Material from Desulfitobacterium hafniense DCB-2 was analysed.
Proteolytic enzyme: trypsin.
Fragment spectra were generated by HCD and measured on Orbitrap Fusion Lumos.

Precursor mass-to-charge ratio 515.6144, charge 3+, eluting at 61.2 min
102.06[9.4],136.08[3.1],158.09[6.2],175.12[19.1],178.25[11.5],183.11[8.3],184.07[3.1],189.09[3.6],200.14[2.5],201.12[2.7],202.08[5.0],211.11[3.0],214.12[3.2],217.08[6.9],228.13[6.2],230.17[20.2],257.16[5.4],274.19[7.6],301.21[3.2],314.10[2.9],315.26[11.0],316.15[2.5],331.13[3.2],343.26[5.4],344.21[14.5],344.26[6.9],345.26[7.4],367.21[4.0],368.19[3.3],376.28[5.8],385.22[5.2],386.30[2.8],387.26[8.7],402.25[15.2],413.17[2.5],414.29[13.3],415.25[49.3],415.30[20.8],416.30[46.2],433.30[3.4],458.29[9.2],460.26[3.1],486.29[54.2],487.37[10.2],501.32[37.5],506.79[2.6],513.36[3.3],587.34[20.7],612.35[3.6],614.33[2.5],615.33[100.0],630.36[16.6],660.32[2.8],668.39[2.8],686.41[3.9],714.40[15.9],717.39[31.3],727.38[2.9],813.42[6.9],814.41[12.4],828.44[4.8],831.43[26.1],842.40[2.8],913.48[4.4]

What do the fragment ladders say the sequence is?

The 3+ precursor ion, m/z 515.6144, has neutral mass 1543.821 Da.

Stepping through the y ions from the C-terminus, beginning from water plus a proton (19.018):
y1 175.12: +156.10 = R
y2 274.19: +99.07 = V
y3 402.25: +128.06 = Q
y4 501.32: +99.07 = V
y5 630.36: +129.04 = E
y6 717.39: +87.03 = S
y7 831.43: +114.04 = N
From the end of the y ladder to the whole peptide (MH+): 713.40 = a gap of unknown composition

Starting from a proton (1.007), the b series reads from the N-terminus:
b1 344.21: +343.20 = N with the terminal +229.16
b2 415.25: +71.04 = A
b3 486.29: +71.04 = A
b4 615.33: +129.04 = E
b5 714.40: +99.07 = V
b6 828.44: +114.04 = N

Match: [+229.1629]-NAAEVNSEVQVR, calculated mass 1543.816 Da.

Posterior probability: 99%
Annotated peaks: b4 615.33; b3 486.29; b2 415.25; y4 501.32; y6 717.39; y7 831.43; a4 587.34; tag ion 230.17; y1 175.12; y5 630.36; b5 714.40; y3 402.25; b1 344.21; y7-NH3 814.41; imm E 102.06; a3 458.29; a2 387.26; y2 274.19; internal SE 217.08; y7-H2O 813.42; y1-NH3 158.09; internal VQ 228.13; y2-NH3 257.16; y3-NH3 385.22; internal NS 202.08; b6 828.44; y8-NH3 913.48; a5 686.41; internal SE-CO 189.09; y5-H2O 612.35; internal VN 214.12; internal NSE 331.13; internal NS-H2O 184.07; internal SEV 316.15; internal VQ-CO 200.14